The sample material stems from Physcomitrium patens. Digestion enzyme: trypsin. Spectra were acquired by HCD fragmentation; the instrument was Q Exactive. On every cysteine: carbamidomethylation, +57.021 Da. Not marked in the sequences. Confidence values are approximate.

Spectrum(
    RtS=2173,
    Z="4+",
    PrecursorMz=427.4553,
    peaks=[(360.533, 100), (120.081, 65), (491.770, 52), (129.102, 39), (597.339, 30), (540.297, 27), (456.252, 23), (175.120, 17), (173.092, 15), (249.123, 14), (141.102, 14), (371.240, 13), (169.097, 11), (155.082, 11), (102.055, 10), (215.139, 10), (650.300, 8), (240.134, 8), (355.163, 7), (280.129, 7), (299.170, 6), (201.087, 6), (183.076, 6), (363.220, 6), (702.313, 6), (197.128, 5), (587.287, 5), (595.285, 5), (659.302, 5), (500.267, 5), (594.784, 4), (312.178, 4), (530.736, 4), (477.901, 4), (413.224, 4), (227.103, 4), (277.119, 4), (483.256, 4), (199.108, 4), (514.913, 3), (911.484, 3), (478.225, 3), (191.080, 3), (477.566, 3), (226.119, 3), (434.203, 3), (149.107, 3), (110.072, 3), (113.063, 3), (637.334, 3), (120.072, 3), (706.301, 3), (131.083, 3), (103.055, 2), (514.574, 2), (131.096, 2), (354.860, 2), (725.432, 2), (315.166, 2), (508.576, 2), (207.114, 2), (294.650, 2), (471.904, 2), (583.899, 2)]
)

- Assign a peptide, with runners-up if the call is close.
  - FELEKDDKDSSTHR, 99%

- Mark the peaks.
  102.055 -> immonium E, 110.072 -> immonium H, 120.081 -> immonium F, 175.120 -> y(1), 207.114 -> y(3)++, 249.123 -> a(2), 277.119 -> b(2), 312.178 -> y(2), 315.166 -> b(5)-H2O++, 413.224 -> y(3), 477.566 -> y(12)+++, 477.901 -> y(12)+++ isotope, 500.267 -> y(4), 530.736 -> y(9)++, 587.287 -> y(5), 594.784 -> y(10)++, 595.285 -> y(10)++ isotope, 650.300 -> y(11)-H2O++, 659.302 -> y(11)++, 702.313 -> y(6)

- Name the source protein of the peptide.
  Glucose-6-phosphate 1-dehydrogenase (LOC112276726, A0A2K1IG21), residues 133 to 146.

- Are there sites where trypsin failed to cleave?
  The peptide has 2, after K5 and K8.